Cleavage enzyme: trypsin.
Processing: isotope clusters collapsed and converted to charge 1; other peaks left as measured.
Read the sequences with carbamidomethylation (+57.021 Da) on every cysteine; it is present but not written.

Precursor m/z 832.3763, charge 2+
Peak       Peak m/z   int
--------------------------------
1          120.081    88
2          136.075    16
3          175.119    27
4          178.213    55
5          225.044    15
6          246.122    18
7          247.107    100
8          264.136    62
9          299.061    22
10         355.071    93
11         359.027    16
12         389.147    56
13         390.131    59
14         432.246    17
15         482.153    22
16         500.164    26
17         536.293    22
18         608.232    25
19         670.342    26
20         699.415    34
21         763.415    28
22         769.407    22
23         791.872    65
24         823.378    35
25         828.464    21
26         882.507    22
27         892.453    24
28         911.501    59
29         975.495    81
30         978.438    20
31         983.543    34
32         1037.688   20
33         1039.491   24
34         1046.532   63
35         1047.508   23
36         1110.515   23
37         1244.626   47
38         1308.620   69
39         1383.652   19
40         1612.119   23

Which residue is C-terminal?
It is arginine (R).

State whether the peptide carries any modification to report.
Yes, record oxidation on M6 and oxidation on M11.

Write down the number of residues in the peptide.
The peptide is 13 residues long.

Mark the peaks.
175.119: y1 +R, 536.293: y4 +TM[Oxidation]I, 763.415: y6 +NL, 892.453: y7 +E, 1039.491: y8 +M[Oxidation], 1110.515: y9 +A, 699.415: y6-CH4SO, 975.495: y8-CH4SO, 1046.532: y9-CH4SO, 1308.620: y11-CH4SO, 389.147: b3-H2O, 390.131: b3-NH3, 608.232: b5-NH3, 264.136: a2, 823.378: precursor-H2O^2+, 120.081: imm(F), 136.075: imm(Y)

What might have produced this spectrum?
{"QYDFAM[Oxidation]ENLTM[Oxidation]IR": "almost certain"}

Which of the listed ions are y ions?
y1, y4, y6, y7, y8 and y9.

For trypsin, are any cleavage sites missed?
Zero missed sites.

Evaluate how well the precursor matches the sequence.
Calculated m/z: 832.3764; error: -0.1 ppm.

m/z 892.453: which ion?
That peak, m/z 892.453, is y7: the last 7 residues (ENLTMIR), charge 1+.